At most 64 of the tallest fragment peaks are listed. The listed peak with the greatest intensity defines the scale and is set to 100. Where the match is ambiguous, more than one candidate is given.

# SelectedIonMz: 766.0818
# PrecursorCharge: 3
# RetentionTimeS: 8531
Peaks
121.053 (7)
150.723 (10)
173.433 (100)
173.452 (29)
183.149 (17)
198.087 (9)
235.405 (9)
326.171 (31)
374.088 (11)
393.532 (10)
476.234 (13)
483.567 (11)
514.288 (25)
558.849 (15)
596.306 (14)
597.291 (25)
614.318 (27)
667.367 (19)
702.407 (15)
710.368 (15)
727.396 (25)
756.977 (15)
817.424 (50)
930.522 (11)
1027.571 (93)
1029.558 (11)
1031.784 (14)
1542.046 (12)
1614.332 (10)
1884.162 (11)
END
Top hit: TAIDNVLIQSDVPIDLLDVDK [90%]
Modified residues: none; Elemental formula: C101H170N24O36; Monoisotopic mass: 2295.2210 Da; Precursor mass error: +1.1 ppm; Protein match: BBSome complex member BBS7 (Bbs7, Q8K2G4); Taxon: Mus musculus; Observed mass: 2295.224 Da; Order not shown by the fragments: T1-V6, I8-V12, D18-K21
Peak assignments: 476.234 is y4; 702.407 is y6; 817.424 is y7; 930.522 is y8; 1027.571 is y9; 514.288 is y9^2; 614.318 is b6; 727.396 is b7; 596.306 is b6-H2O; 597.291 is b6-NH3; 710.368 is b7-NH3; 326.171 is PID internal; 667.367 is PIDLLD internal

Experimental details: The origin of the sample is Mus musculus. Conditions of this sample: material: testis lysate; treatment: SLX/SLXL1 antibody immunoprecipitation. Enzyme used for proteolysis: trypsin. Fragmentation mode: HCD.